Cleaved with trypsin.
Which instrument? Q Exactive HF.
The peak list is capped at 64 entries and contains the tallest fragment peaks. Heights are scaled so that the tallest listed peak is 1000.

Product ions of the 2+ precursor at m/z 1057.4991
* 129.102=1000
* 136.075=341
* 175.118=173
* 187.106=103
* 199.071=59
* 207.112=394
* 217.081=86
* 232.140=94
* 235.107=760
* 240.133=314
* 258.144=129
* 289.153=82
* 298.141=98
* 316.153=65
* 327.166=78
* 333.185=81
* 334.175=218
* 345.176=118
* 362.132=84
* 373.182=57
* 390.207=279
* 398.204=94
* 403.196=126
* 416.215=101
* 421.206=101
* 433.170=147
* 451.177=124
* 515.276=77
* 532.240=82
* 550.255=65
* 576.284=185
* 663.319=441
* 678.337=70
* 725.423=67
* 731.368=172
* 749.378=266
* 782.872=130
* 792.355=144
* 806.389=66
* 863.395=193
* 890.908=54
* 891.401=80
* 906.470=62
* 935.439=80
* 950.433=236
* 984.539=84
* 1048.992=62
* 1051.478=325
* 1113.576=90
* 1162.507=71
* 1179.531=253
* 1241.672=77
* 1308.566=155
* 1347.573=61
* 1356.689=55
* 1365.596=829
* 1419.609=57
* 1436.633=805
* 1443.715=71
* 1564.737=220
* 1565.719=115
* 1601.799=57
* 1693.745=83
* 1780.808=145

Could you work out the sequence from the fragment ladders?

The 2+ precursor ion, m/z 1057.4991, has neutral mass 2112.984 Da.

The y series goes from the C-terminus, and its starting value is water plus a proton (19.018):
y1 175.118: +156.100 = R
y2 232.140: +57.022 = G
y3 333.185: +101.045 = T
y4 390.207: +57.022 = G
y5 576.284: +186.077 = W
y6 663.319: +87.035 = S
y7 792.355: +129.036 = E
y8 863.395: +71.040 = A
y9 950.433: +87.038 = S
y10 1051.478: +101.045 = T
y11 1179.531: +128.053 = Q
y12 1308.566: +129.035 = E
y13 1365.596: +57.030 = G
y14 1436.633: +71.037 = A
y15 1564.737: +128.104 = K
y17 1780.808: +216.071 = a gap (could be D + T, or E + S, in either order)
Taking the last y ion from MH+ leaves 333.18 = residues left unassigned

Start at 1.007 (a proton) and follow the b series from the N-terminus:
b2 235.107: +234.100 = a gap (could be A + Y, or F + S, or H + P, in either order)
b3 334.175: +99.068 = V
b4 421.206: +87.031 = S
b5 550.255: +129.049 = E
b6 678.337: +128.082 = K
b7 749.378: +71.041 = A
b8 806.389: +57.011 = G
b9 935.439: +129.050 = E

These singly charged ions give only part of the sequence: <234.100>VSEKAGEQTSAESWGTGR.

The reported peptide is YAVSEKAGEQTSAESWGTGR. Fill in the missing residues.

- YA: calculated 234.100, observed 234.100
Whole peptide: calculated 2112.971 Da, measured 2112.984.

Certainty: probable
Peak labels:
  1365.60 y13
  1436.63 y14
  235.11 b2
  663.32 y6
  207.11 a2
  136.08 Y immonium
  1051.48 y10
  240.13 internal-EK-H2O
  390.21 y4
  749.38 b7
  1179.53 y11
  950.43 y9
  1564.74 y15
  334.18 b3
  863.40 y8
  576.28 y5
  175.12 y1
  731.37 b7-H2O
  1308.57 y12
  1780.81 y17
  792.36 y7
  782.87 y15^2
  258.14 internal-EK
  403.20 b4-H2O
  345.18 internal-SEK
  187.11 internal-VS
  421.21 b4
  416.22 internal-SEKA
  232.14 y2
  217.08 internal-SE
  1693.75 y16
  532.24 b5-H2O
  333.19 y3
  891.40 b17^2
  935.44 b9
  327.17 internal-SEK-H2O
  1162.51 y11-NH3
  678.34 b6
  806.39 b8
  550.26 b5
  1048.99 prec-NH3^2
  1347.57 y13-H2O
  199.07 internal-SE-H2O
  1419.61 y14-NH3
  373.18 y4-NH3
  890.91 y17^2